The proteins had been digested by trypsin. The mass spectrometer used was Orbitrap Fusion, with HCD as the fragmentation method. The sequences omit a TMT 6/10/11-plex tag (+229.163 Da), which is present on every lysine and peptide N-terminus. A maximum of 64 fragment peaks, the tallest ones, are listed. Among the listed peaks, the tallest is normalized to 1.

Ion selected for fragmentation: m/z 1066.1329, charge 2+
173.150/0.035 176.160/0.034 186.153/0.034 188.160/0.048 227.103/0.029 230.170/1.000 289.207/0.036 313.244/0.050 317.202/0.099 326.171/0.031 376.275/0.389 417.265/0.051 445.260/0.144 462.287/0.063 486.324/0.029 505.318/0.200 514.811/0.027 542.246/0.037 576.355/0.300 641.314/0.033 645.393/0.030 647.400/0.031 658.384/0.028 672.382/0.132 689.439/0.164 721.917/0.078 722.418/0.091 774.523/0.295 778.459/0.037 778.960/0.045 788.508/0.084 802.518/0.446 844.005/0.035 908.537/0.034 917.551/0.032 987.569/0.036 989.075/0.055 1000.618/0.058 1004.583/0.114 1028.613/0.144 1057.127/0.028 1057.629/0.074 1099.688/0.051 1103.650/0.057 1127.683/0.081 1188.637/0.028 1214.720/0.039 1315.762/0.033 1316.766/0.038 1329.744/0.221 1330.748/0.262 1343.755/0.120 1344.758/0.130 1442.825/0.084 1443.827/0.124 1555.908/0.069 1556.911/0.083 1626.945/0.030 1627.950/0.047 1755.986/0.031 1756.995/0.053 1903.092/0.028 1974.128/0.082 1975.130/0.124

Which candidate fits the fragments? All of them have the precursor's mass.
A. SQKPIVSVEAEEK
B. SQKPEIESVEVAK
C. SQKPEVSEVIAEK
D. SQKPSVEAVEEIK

C = SQKPEVSEVIAEK. Matching b and y ions: 9 for A, 9 for B, 24 for C and 9 for D.

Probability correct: 99%
Fragment ions: 376.275 -> y1; 505.318 -> y2; 576.355 -> y3; 689.439 -> y4; 788.508 -> y5; 917.551 -> y6; 1004.583 -> y7; 1103.650 -> y8; 1329.744 -> y10; 844.005 -> y11^2; 317.202 -> b1; 445.260 -> b2; 802.518 -> b3; 1028.613 -> b5; 1127.683 -> b6; 1214.720 -> b7; 1343.755 -> b8; 672.382 -> b8^2; 1442.825 -> b9; 721.917 -> b9^2; 1555.908 -> b10; 778.459 -> b10^2; 1626.945 -> b11; 1755.986 -> b12; 289.207 -> a1; 417.265 -> a2; 774.523 -> a3; 1000.618 -> a5; 1099.688 -> a6; 1315.762 -> a8; 1057.127 -> prec-18^2; 227.103 -> internal-PE; 326.171 -> internal-PEV; 486.324 -> internal-QK; 542.246 -> internal-PEVSE; 641.314 -> internal-PEVSEV; 230.170 -> whole tag; 722.418 -> b9^2 M+1; 778.960 -> b10^2 M+1; 1316.766 -> a8 M+1; 1330.748 -> y10 M+1; 1344.758 -> b8 M+1; 1443.827 -> b9 M+1; 1556.911 -> b10 M+1; 1627.950 -> b11 M+1; 1756.995 -> b12 M+1